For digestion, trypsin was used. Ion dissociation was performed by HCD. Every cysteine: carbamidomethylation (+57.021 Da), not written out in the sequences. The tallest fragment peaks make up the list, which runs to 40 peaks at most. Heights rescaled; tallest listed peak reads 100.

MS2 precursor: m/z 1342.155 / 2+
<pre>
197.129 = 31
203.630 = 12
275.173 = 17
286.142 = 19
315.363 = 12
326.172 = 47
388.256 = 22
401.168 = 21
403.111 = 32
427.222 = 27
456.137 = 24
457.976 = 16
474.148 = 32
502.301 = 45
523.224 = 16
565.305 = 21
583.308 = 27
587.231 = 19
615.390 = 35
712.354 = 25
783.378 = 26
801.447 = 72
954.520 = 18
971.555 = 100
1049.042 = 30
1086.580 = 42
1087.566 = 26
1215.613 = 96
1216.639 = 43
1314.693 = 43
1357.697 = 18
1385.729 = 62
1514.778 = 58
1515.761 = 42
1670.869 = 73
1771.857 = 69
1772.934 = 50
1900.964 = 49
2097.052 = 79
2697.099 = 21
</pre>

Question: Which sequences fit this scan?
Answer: IDGDDAPVETGVEAVEDGLGELNLGAK
How sure: very strong

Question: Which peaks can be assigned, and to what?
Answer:
- 275.173: y3
- 388.256: y4
- 502.301: y5
- 615.390: y6
- 801.447: y8
- 971.555: y10
- 1086.580: y11
- 1215.613: y12
- 1314.693: y13
- 1385.729: y14
- 1514.778: y15
- 1670.869: y17
- 1900.964: y19
- 2097.052: y21
- 1049.042: y21^2
- 286.142: b3
- 401.168: b4
- 587.231: b6
- 954.520: y10-NH3
- 197.129: PV internal
- 326.172: PVE internal
- 403.111: DGDD internal
- 427.222: PVET internal
- 583.308: PVETGV internal

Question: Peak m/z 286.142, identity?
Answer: m/z 286.142 = b3; the first 3 residues (IDG), charge 1+.

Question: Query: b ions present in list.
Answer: b3, b4 and b6.